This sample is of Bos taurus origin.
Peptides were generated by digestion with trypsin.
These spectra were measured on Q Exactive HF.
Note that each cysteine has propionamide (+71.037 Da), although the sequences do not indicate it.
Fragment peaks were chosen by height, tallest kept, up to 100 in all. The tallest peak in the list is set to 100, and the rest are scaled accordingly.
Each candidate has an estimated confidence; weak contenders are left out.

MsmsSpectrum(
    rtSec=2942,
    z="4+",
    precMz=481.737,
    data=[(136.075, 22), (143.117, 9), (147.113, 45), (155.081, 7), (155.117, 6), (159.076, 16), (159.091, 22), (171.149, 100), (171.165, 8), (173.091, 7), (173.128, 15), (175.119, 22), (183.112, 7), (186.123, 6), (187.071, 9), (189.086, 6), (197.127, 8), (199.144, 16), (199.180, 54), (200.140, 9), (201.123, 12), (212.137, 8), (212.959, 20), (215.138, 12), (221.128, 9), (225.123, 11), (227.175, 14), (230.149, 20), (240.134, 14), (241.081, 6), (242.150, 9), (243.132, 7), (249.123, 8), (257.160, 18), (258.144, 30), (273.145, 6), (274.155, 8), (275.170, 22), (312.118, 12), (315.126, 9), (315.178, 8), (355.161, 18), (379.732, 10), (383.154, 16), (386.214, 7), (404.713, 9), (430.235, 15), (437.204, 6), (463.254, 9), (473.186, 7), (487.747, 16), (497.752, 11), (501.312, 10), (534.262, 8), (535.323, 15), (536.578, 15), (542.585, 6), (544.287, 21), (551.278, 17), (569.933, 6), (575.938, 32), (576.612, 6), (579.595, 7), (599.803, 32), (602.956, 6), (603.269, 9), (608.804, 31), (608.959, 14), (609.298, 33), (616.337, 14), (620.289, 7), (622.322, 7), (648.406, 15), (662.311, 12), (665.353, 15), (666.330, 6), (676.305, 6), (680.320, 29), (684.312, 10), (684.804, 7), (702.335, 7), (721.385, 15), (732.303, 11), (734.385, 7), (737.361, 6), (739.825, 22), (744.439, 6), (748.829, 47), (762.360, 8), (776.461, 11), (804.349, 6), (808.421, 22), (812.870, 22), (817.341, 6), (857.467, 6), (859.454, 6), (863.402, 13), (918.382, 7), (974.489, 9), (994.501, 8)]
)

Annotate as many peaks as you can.
147.113 y1
159.091 immonium W
171.149 a2
199.144 b2
257.160 y2-H2O
258.144 y2-NH3
275.170 y2
404.713 y6 2+
497.752 y7 2+
534.262 y4-NH3
551.278 y4
575.938 y13 3+
608.959 y14 3+
662.311 y5-H2O
680.320 y5
684.312 y10 2+
739.825 y11-H2O 2+
748.829 y11 2+
804.349 y12-NH3 2+
808.421 y6
812.870 y12 2+
863.402 y13 2+
994.501 y7

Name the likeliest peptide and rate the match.
VVTKEEDEWKEFEQK
Posterior probability: 99%
Probably co-isolated: IIELDDKDQVVR (3+, m/z 481.60): y1 175.119, b2 227.175, y4 501.312, y5 616.337, y6 744.439, y8 974.489